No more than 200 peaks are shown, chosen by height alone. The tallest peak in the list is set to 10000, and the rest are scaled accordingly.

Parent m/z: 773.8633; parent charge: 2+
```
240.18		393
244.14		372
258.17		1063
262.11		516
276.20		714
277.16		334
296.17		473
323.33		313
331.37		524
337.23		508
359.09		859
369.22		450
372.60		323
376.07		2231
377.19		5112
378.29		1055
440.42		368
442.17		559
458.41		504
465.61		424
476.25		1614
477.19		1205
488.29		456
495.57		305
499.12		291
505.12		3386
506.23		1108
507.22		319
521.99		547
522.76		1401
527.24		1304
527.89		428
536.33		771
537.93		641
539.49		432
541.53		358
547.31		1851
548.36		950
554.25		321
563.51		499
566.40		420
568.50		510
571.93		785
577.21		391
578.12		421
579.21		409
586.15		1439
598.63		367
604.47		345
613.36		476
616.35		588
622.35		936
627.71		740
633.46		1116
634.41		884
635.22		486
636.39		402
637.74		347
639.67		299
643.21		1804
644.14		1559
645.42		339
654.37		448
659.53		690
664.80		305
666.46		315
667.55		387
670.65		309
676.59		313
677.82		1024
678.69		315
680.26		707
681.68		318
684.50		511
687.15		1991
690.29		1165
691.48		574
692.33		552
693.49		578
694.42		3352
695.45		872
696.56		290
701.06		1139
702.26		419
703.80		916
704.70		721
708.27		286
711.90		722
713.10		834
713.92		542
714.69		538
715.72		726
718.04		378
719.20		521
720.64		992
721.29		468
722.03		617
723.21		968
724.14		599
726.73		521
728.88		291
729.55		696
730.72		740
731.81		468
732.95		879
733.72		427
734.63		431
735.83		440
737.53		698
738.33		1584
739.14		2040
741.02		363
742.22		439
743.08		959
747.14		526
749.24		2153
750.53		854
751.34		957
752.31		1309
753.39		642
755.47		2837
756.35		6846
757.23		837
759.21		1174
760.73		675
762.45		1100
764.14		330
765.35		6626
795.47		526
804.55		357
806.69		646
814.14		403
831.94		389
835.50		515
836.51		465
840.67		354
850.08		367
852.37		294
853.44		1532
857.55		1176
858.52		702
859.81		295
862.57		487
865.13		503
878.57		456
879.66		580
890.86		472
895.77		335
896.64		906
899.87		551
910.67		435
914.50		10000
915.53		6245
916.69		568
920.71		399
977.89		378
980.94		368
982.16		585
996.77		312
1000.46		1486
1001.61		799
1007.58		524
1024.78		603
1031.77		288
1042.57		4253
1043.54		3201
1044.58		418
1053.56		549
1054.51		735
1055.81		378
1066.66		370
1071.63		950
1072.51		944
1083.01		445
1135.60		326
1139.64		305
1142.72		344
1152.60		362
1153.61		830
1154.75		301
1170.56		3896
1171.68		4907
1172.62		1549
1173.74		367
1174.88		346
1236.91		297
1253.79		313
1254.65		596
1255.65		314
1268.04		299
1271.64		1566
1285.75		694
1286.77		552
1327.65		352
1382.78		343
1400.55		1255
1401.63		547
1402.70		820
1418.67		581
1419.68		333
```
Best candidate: C[Propionamide]SNEKGYFAVTEK
Probability correct: 75%
Precursor neutral mass: 1545.712 Da
Ion assignments: 244.14 b2-H2O; 258.17 y2-H2O; 262.11 b2; 276.20 y2; 359.09 b3-NH3; 376.07 b3; 377.19 y3; 378.29 y3 iso1; 476.25 y4; 505.12 b4; 506.23 b4 iso1; 547.31 y5; 616.35 b5-NH3; 687.15 y12++; 690.29 b6; 691.48 b6 iso1; 694.42 y6; 695.45 y6 iso1; 701.06 b12++; 765.35 precursor-H2O++; 853.44 b7; 857.55 y7; 858.52 y7 iso1; 914.50 y8; 915.53 y8 iso1; 1000.46 b8; 1001.61 b8 iso1; 1042.57 y9; 1043.54 y9 iso1; 1054.51 b9-NH3; 1071.63 b9; 1153.61 y10-H2O or b10-NH3; 1170.56 b10; 1171.68 y10; 1172.62 y10 iso1; 1271.64 b11; 1285.75 y11; 1286.77 y11 iso1; 1400.55 b12; 1401.63 b12 iso1

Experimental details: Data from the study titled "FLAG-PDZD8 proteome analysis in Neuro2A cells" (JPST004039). Sample: Mus musculus. Anti-FLAG immunoprecipitation from whole-cell extracts, SDS-PAGE with silver staining, shotgun LC-MS/MS on an LTQ Orbitrap. Conditions of this sample: strain: Neuro2A; material: cells; extract: anti-FLAG immunoprecipitate. Digested with trypsin. The instrument in this experiment was LTQ Orbitrap. Expect fragment mass errors of up to 0.5 m/z.